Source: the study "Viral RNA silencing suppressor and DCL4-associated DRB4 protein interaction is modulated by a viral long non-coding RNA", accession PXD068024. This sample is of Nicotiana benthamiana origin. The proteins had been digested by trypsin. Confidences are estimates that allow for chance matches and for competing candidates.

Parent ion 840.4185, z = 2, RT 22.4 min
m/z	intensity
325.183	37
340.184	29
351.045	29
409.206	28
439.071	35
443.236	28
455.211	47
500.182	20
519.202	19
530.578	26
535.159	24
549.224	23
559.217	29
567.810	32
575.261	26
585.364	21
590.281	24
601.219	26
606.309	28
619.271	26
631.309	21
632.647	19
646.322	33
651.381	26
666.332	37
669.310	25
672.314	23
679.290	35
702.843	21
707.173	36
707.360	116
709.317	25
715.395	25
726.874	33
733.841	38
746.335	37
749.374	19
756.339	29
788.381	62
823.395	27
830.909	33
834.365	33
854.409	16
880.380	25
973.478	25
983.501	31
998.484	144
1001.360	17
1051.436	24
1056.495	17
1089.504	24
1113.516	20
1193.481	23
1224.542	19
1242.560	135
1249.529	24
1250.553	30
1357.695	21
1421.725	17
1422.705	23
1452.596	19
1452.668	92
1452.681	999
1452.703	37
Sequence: NIPIEDYQTSSDGLK
Reliability: 0.90
PTMs: none
Matched intensity: 53%
Bonds covered: 7 of 14
Precursor neutral mass: 1678.822 Da
Residues whose order the peaks leave open: N1-I2, Y7-Q8, S10-K15
Marked peaks: b3 (325.183); y8-H2O^2 (409.206); y6 (606.309); y12-H2O^2 (669.310); y7 (707.360); PIEDYQ internal (746.335); b8 (973.478); y9 (998.484); b9-H2O (1056.495); y10 (1113.516); y11-H2O (1224.542); y11 (1242.560); y13 (1452.681)